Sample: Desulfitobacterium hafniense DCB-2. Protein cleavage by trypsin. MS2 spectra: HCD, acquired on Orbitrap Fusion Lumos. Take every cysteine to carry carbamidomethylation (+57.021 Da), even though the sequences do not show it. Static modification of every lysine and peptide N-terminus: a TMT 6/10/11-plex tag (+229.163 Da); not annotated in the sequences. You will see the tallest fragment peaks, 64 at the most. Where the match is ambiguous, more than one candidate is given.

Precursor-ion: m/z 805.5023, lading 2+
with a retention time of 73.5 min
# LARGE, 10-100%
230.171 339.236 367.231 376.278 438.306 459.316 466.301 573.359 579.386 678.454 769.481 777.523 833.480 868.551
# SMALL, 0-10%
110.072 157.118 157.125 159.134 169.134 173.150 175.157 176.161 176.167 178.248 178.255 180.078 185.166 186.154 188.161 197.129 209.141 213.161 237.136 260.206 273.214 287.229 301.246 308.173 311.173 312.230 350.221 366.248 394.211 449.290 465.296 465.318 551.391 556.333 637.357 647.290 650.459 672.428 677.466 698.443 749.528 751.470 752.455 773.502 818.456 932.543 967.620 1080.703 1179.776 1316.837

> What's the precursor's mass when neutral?
1608.990 Da, calculated as (m/z − 1.00728) × 2.

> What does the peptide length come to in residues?
10 residues long.

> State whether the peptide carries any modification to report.
Yes, the peptide has oxidation on M9.

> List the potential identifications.
HVIVVPVNM(+15.99)K
Probability correct: 99%

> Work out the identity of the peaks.
* 110.072 = immonium H
* 169.134 = internal-VP-28
* 185.166 = internal-VI-28
* 197.129 = internal-VP
* 213.161 = internal-VI
* 230.171 = intact tag
* 311.173 = internal-PVN
* 312.230 = internal-VIV
* 339.236 = a1
* 367.231 = b1
* 376.278 = y1
* 438.306 = a2
* 459.316 = y2-64
* 466.301 = b2
* 551.391 = a3
* 573.359 = y3-64
* 579.386 = b3
* 637.357 = y3
* 650.459 = a4
* 672.428 = y4-64
* 678.454 = b4
* 749.528 = a5
* 769.481 = y5-64
* 773.502 = parent-64^2+
* 777.523 = b5
* 833.480 = y5
* 868.551 = y6-64
* 932.543 = y6
* 967.620 = y7-64
* 1080.703 = y8-64
* 1179.776 = y9-64

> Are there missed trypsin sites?
Missed cleavages: none.

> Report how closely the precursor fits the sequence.
Compared with the calculated m/z (805.4968), the error amounts to +6.8 ppm.